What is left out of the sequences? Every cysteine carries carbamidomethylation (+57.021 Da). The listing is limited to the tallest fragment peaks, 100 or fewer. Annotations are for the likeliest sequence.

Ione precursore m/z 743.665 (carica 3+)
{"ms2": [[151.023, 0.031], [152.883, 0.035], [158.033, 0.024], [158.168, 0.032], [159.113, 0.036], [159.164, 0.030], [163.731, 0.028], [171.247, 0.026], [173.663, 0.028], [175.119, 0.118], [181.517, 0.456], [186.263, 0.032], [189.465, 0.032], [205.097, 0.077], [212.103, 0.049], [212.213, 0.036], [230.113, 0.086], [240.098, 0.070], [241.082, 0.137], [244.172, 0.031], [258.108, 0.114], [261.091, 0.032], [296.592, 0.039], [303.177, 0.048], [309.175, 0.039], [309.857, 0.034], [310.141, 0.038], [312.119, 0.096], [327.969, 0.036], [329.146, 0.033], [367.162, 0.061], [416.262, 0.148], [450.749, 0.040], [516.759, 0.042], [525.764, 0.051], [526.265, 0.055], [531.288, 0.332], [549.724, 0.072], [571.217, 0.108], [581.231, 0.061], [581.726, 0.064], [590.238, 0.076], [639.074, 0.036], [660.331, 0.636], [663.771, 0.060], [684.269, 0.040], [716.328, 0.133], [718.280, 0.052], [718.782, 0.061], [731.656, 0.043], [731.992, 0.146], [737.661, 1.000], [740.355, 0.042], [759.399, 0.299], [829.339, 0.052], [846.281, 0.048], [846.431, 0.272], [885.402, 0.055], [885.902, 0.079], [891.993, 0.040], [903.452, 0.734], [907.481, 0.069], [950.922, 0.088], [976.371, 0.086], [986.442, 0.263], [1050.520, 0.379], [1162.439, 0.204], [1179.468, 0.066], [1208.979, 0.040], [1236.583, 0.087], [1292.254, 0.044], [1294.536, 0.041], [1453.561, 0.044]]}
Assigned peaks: 175.12: y1 +R, 303.18: y2 +Q, 416.26: y3 +I, 531.29: y4 +D, 660.33: y5 +E, 759.40: y6 +V, 846.43: y7 +S, 903.45: y8 +G, 1050.52: y9 +F, 525.76: y9++, 1236.58: y11 +GE, 885.40: y15++, 950.92: y16++ +M, 986.44: y17++ +A, 258.11: b2 +QE, 329.15: b3 +A, 1179.47: b10, 590.24: b10++, 663.77: b11++ +F, 516.76: y9-H2O++, 240.10: b2-H2O, 241.08: b2-NH3, 312.12: b3-NH3, 571.22: b5-H2O, 829.34: b7-NH3, 976.37: b8-NH3, 1162.44: b10-NH3, 581.23: b10-H2O++, 581.73: b10-NH3++, 1453.56: b13-NH3, 230.11: a2, 737.66: precursor-H2O+++, 205.10: FG internal, 261.09: ME internal, 526.27: y9++ isotope, 885.90: y15++ isotope
Possible sequences:
1. QEAMEKEM(ox)GEFGSVEDIQR: firm, 99%
Mods: oxidation on M8 | Molecular formula: C91H145N25O36S2 | Calculated monoisotopic mass: 2227.9725 Da | Explained intensity: 75% | Backbone bonds with an ion: 13 of 18 | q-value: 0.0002 | From protein: Intraflagellar transport protein 74 (IFT74, Q6RCE1) | Precursor neutral mass: 2227.973 Da

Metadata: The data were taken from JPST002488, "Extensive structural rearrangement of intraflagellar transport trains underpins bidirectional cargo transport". Sample source (organism): Chlamydomonas reinhardtii. Sample details: strain: CC-4422 (dhc1b-3, mt+); genotype: dhc1b-3 temperature-sensitive dynein-2 heavy chain mutant; material: cilia; treatment: 34 °C for 10 hours, in situ DSSO cross-linking; medium: Tris-acetate-phosphate (TAP); extract: DSSO cross-linked peptides, size exclusion chromatography fraction; fraction: SEC C4. The proteins underwent trypsin digestion. Mass spectrometer: Orbitrap Eclipse.